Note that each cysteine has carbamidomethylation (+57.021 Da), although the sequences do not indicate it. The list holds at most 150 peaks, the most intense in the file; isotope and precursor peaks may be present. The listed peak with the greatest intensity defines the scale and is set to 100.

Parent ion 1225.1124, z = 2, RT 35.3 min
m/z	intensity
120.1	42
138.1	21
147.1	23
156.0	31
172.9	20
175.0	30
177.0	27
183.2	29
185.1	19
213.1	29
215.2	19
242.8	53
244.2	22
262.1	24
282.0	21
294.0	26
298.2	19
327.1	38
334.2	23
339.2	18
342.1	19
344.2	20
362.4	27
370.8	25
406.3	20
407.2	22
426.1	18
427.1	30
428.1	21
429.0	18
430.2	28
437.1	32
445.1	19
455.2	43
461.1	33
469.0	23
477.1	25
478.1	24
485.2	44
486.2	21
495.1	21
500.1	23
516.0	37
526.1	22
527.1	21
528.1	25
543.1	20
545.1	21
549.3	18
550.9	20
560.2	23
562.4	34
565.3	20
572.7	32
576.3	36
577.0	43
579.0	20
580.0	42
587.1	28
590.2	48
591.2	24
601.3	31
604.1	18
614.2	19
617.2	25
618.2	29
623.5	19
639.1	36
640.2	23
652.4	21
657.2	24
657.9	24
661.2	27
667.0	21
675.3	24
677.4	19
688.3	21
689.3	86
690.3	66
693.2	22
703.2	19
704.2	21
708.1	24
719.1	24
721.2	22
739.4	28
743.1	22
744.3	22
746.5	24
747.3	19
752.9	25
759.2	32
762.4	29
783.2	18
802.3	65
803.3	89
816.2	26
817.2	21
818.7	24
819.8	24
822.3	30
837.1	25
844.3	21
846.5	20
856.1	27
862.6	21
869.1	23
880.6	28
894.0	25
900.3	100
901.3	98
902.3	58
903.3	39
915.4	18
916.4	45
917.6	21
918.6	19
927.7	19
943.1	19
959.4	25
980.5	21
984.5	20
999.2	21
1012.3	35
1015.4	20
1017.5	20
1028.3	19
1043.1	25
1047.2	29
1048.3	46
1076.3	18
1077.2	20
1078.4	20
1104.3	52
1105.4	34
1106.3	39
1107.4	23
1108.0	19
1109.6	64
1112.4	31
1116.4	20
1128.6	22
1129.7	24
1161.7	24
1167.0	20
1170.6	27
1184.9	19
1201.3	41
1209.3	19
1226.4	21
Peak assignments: 156.0 y1 +H, 242.8 y2 +S, 344.2 y3 +T, 445.1 y4 +T, 516.0 y5 +A, 587.1 y6 +A, 803.3 y8 +SE, 900.3 y9 +P, 1047.2 y10 +F, 1104.3 y11 +G, 916.4 y18 2+, 213.1 b2 +VI, 455.2 b4 +LE, 618.2 b5 +Y, 689.3 b6 +A, 802.3 b7 +L, 915.4 b8 +I, 437.1 b4-H2O, 185.1 a2, 298.2 a3, 120.1 immonium F, 1105.4 y11 iso1
Proposed peptides:
#1 VILEYALITEAEGFPSEAATTSH | almost certain
PTMs: none
Chemical formula: C110H169N25O38
Protein match: Protein yippee (Ype, Q9XZF0)
Position in protein: 99-121
Neutral mass: 2448.210 Da

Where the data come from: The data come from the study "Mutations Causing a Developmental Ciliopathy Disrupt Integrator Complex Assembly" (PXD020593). Species listed for the study: Drosophila melanogaster and Homo sapiens. Sample conditions: strain: S2. The protease used was trypsin. The mass spectrometer was Orbitrap Fusion. Fragment m/z values are accurate only to about 0.5.